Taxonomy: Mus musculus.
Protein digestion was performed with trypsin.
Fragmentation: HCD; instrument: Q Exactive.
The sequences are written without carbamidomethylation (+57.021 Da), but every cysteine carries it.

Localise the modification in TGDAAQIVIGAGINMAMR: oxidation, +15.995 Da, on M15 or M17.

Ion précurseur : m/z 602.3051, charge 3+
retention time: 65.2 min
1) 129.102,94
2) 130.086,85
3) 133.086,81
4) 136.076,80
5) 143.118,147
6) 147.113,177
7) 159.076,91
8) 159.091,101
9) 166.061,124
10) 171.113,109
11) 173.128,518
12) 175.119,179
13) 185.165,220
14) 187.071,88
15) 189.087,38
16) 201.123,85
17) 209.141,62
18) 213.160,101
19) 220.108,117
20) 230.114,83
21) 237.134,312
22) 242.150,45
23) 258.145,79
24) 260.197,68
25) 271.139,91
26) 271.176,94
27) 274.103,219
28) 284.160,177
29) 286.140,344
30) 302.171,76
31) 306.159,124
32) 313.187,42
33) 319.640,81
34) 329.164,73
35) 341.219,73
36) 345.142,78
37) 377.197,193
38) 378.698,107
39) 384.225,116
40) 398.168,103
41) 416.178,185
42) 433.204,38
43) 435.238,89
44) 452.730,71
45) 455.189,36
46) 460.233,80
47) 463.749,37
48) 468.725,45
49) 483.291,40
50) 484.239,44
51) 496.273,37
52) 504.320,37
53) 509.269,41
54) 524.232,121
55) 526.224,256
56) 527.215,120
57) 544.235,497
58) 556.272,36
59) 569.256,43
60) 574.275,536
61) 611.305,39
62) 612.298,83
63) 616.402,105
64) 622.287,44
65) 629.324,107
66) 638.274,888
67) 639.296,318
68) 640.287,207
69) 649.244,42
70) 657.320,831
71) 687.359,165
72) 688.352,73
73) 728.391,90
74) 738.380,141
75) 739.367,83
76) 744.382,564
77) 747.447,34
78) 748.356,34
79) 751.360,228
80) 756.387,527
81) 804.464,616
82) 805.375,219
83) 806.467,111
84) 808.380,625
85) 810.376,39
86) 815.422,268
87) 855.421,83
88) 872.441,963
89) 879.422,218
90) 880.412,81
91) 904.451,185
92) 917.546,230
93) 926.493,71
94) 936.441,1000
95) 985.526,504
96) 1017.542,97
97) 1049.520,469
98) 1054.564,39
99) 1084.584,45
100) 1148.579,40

With the modification on M15 there is a fit to y(2) at 306.159 and y(3) at 377.197; with it on M17 there is not. Site assignment: M15 (TGDAAQIVIGAGINM(ox)AMR).

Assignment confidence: very strong
Fragment annotation: 143.12 = int IG-28 | 159.08 = b(2) | 171.11 = int IG | 175.12 = y(1) | 185.17 = int IV-28 | 187.07 = int DA | 213.16 = int IV | 242.15 = int QI | 271.14 = int AAQ | 274.10 = b(3) | 306.16 = y(2) | 313.19 = int AQI | 319.64 = y(5)^2 | 341.22 = int QIV | 345.14 = b(4) | 377.20 = y(3) | 384.23 = int AAQI | 398.17 = b(5)-18 | 416.18 = b(5) | 460.23 = y(4)-64 | 468.73 = y(9)^2 | 524.23 = y(4) | 526.22 = b(6)-18 | 527.22 = b(6)-17 | 544.24 = b(6) | 574.28 = y(5)-64 | 629.32 = a(7) | 638.27 = y(5) | 640.29 = b(7)-17 | 657.32 = b(7) | 687.36 = y(6)-64 | 728.39 = a(8) | 738.38 = b(8)-18 | 739.37 = b(8)-17 | 744.38 = y(7)-64 | 751.36 = y(6) | 756.39 = b(8) | 808.38 = y(7) | 815.42 = y(8)-64 | 872.44 = y(9)-64 | 879.42 = y(8) | 926.49 = b(10) | 936.44 = y(9) | 985.53 = y(10)-64 | 1049.52 = y(10) | 1054.56 = b(12) | 1148.58 = y(11)